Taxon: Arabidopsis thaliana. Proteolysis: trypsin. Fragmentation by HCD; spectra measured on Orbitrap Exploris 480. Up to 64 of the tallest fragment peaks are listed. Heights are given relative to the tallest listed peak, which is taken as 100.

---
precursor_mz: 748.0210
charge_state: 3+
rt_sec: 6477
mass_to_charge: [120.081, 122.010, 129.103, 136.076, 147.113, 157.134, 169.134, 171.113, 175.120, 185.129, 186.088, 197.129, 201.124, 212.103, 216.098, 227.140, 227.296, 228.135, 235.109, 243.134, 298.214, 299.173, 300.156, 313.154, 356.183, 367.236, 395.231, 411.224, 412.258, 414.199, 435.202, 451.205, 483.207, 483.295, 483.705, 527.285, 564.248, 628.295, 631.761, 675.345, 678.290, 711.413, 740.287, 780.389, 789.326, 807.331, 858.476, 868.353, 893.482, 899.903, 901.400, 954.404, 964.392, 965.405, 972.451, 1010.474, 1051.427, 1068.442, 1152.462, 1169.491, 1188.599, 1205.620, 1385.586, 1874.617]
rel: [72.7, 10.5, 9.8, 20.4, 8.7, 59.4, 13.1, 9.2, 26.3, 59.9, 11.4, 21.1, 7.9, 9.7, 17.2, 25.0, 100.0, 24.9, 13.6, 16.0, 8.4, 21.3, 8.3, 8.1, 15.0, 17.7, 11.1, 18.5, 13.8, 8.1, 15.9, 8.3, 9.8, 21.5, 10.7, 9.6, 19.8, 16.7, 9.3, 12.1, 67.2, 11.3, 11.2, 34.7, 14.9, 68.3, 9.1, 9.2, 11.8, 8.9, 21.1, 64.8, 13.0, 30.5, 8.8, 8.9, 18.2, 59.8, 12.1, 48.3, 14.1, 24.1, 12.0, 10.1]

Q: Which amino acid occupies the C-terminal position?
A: Arginine, R.

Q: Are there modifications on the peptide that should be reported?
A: No, none.

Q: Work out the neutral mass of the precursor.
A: 2241.041 Da; that is (m/z − 1.00728) times 3.

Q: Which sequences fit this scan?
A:
1. ALLNALDFSQTNFENEMER | high

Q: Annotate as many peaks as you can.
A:
mz,ion
120.08,immonium F
157.13,a2
175.12,y1
185.13,b2
186.09,NA internal
216.10,SQ internal
228.14,LN internal
235.11,FS internal
298.21,b3
299.17,LNA internal
300.16,ALD internal
395.23,b4-NH3
412.26,b4
414.20,NALD internal
435.20,y3
483.30,b5
564.25,y4
678.29,y5
711.41,b7
789.33,y6-H2O
807.33,y6
858.48,b8
954.40,y7
1051.43,y8-NH3
1068.44,y8
1152.46,y9-NH3
1169.49,y9

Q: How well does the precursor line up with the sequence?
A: Compared with the calculated m/z (748.0197), the error amounts to +1.8 ppm.

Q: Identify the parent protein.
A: Importin N-terminal domain-containing protein (AXX17_At3g08530, A0A178VBV4), residues 201 to 219 (shared; other genes: 5).

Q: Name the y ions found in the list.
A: y1, y3, y4, y5, y6, y7, y8 and y9.

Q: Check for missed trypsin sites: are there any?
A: No, none.